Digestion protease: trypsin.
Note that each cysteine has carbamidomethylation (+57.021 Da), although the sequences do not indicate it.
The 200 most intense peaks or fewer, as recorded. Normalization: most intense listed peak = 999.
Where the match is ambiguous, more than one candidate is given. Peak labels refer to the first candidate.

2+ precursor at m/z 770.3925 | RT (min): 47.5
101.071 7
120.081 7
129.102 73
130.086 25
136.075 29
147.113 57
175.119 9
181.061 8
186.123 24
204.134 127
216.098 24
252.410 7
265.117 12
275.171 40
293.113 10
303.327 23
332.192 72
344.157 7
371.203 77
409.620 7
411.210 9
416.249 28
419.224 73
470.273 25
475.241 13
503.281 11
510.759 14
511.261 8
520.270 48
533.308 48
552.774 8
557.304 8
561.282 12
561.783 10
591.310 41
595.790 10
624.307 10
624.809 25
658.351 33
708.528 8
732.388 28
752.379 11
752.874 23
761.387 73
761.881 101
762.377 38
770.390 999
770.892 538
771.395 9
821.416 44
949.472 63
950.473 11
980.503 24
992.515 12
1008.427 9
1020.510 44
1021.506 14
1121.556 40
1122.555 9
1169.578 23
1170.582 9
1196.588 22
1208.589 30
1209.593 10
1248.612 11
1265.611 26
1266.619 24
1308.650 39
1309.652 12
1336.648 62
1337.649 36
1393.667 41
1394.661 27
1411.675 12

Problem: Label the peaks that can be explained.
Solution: 101.071 Imm-Q, 129.102 y1-H2O, 130.086 y1-NH3, 136.075 Imm-Y, 147.113 y1, 186.123 y2-H2O, 204.134 y2, 265.117 int. TY, 275.171 y3, 332.192 y4, 371.203 b3, 411.210 b7++, 419.224 y5, 470.273 b4, 475.241 b8++, 510.759 b9++, 511.261 b9++ 13C, 520.270 y6, 552.774 b10-NH3++, 557.304 b5, 561.282 b10++, 561.783 b10++ 13C, 591.310 y7, 595.790 b11-H2O++, 624.307 b12-H2O++, 658.351 b6, 761.387 parent-H2O++, 761.881 parent-NH3++, 762.377 parent-NH3++ 13C, 770.390 parent++, 770.892 parent++ 13C, 771.395 parent++ 13C2, 821.416 b7, 949.472 b8, 950.473 b8 13C, 992.515 a9, 1020.510 b9, 1021.506 b9 13C, 1121.556 b10, 1122.555 b10 13C, 1169.578 y12, 1170.582 y12 13C, 1208.589 b11, 1209.593 b11 13C, 1265.611 b12, 1266.619 b12 13C, 1308.650 a13, 1309.652 a13 13C, 1336.648 b13, 1337.649 b13 13C, 1393.667 b14, 1394.661 b14 13C

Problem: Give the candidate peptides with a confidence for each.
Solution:
* RVDVSTYQATSGAGK - 0.99
Looks chimeric with: TNQNTTFTQSPTAK, charge 2, m/z 769.88; its peaks: 216.098 b2, 344.157 b3, 416.249 y4, 503.281 y5, 732.388 y7, 980.503 y9